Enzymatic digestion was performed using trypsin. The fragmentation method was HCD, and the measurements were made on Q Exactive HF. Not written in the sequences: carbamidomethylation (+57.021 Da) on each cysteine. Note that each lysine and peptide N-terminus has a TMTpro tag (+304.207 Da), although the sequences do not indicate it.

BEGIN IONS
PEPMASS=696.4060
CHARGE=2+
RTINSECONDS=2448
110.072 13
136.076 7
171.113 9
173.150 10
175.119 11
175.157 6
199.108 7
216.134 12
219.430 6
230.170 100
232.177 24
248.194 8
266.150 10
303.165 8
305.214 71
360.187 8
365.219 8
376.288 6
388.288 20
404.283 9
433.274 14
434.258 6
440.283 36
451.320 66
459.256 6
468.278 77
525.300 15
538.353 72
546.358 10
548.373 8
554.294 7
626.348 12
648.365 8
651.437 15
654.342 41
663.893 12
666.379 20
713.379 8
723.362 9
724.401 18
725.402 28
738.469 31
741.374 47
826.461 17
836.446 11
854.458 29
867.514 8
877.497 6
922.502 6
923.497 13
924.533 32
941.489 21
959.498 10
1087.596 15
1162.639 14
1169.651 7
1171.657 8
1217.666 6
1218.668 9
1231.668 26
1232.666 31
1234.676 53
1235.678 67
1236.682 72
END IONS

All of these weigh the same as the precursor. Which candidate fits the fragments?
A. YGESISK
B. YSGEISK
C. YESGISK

Final answer: A, YGESISK. The counts of b and y ions that match are 13 for A, 8 for B and 8 for C.

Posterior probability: 0.99
Assignments: 468.278 [b1], 538.353 [y2], 305.214 [intact tag], 451.320 [y1], 741.374 [b4], 654.342 [b3], 440.283 [a1], 924.533 [y6], 738.469 [y4], 854.458 [b5], 941.489 [b6], 826.461 [a5], 651.437 [y3], 525.300 [b2], 626.348 [a3], 836.446 [b5-H2O], 723.362 [b4-H2O], 713.379 [a4], 867.514 [y5], 136.076 [Imm-Y], 434.258 [y5++]